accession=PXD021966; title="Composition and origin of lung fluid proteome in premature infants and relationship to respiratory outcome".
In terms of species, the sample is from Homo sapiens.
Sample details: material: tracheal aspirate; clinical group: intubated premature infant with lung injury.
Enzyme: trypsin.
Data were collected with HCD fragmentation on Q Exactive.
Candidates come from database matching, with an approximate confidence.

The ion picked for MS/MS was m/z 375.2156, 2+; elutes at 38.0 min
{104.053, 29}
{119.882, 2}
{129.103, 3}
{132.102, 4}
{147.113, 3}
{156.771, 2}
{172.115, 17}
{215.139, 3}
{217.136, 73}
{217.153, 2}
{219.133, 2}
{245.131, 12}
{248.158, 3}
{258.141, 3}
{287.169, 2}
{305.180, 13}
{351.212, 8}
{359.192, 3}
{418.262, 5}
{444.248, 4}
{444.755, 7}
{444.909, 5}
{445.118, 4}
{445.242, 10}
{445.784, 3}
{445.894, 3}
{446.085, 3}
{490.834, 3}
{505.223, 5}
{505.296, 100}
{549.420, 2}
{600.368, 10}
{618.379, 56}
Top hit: MLSGLTK
Reliability: about even, 45%
Could also be: MISGITK [about even, 45%]; MLSLGTK [less likely, 10%]
Measured neutral mass: 748.417 Da
Peaks accounted for, assuming the first:
  104.053 imm(M)
  129.103 y1-H2O
  147.113 y1
  215.139 LT internal
  217.136 a2
  245.131 b2
  248.158 y2
  359.192 SGLT internal
  418.262 y4
  505.296 y5
  600.368 y6-H2O
  618.379 y6